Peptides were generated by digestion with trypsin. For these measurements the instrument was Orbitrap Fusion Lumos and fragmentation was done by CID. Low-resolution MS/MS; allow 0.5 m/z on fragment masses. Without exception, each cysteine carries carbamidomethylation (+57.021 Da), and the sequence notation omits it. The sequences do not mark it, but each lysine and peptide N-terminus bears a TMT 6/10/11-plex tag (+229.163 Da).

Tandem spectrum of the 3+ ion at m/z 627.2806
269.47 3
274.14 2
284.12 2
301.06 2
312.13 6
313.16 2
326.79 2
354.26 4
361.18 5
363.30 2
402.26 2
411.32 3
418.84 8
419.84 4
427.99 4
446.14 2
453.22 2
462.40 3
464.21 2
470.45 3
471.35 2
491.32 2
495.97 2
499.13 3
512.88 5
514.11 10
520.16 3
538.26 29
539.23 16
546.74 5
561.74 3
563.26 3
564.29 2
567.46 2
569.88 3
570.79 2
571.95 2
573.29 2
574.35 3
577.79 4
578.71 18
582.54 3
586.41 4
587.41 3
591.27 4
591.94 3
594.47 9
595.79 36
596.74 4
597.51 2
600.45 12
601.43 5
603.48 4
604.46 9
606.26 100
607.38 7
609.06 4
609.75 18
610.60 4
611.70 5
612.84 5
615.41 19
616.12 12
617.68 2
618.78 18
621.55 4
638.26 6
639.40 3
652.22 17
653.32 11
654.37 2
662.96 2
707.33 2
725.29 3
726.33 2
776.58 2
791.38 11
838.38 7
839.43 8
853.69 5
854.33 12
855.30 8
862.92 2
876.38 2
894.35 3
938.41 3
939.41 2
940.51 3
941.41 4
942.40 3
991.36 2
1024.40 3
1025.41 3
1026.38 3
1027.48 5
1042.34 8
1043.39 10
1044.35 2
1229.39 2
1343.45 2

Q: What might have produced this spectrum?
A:
1) TCM[+15.9949]SESTWNPEHR | almost certain

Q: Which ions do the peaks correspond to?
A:
312.13 y2
538.26 y4
652.22 y5
838.38 y6
939.41 y7
514.11 y8^2
578.71 y9^2
491.32 b2
638.26 b3
725.29 b4
854.33 b5
941.41 b6
1042.34 b7
707.33 b4-H2O
1024.40 b7-H2O
639.40 b3 iso1
726.33 b4 iso1
855.30 b5 iso1
942.40 b6 iso1

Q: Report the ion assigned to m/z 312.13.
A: At m/z 312.13: y2, corresponding to the last 2 residues (HR), charge 1+.

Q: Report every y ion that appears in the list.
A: y2, y4, y5, y6, y7, y8 and y9.

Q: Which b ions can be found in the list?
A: b2, b3, b4, b5, b6 and b7.

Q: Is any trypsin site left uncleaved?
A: It has none.